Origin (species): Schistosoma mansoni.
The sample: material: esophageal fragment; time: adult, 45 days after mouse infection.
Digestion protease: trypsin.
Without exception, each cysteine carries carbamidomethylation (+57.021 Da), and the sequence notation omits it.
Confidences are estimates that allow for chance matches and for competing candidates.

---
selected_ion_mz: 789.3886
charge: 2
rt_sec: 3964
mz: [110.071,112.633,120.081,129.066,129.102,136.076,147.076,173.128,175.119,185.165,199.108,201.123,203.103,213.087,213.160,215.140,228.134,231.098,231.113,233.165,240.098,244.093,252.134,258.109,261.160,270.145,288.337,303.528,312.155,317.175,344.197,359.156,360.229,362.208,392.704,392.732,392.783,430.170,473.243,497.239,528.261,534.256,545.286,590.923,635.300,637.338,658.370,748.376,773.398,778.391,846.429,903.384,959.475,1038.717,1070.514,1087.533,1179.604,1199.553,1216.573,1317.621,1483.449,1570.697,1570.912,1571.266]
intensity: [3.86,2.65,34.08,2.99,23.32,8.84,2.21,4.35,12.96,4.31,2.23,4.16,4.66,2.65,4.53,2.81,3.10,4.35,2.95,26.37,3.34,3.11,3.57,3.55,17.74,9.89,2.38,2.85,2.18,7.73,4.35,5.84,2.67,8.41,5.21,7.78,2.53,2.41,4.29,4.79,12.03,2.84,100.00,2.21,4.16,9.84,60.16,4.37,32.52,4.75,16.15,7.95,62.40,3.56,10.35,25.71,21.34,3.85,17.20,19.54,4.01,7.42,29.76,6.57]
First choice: IFTEQWDIPCLR, 0.90
PTMs: only the fixed ones
Chemical formula: C72H108N18O20S
Monoisotopic mass: 1576.7708 Da
Precursor error: -5.2 ppm
Backbone bonds with an ion: 8 of 11
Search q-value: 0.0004
Observed mass: 1576.763 Da
Order not fixed by the main ion series: I1-F2, P9-L11
Annotation:
m/z 175.119: y1+ +R
m/z 545.286: y4+ +PCL
m/z 658.370: y5+ +I
m/z 773.398: y6+ +D
m/z 959.475: y7+ +W
m/z 1087.533: y8+ +Q
m/z 1216.573: y9+ +E
m/z 1317.621: y10+ +T
m/z 261.160: b2+ +IF
m/z 362.208: b3+ +T
m/z 528.261: y4-NH3+
m/z 1070.514: y8-NH3+
m/z 1199.553: y9-NH3+
m/z 344.197: b3-H2O+
m/z 473.243: b4-H2O+
m/z 903.384: b7-NH3+
m/z 233.165: a2+
m/z 203.103: internal TE-CO
m/z 213.087: internal TE-H2O
m/z 231.098: internal TE
m/z 240.098: internal EQ-H2O
m/z 258.109: internal EQ
m/z 359.156: internal TEQ
m/z 430.170: internal QWD
m/z 120.081: imm(F)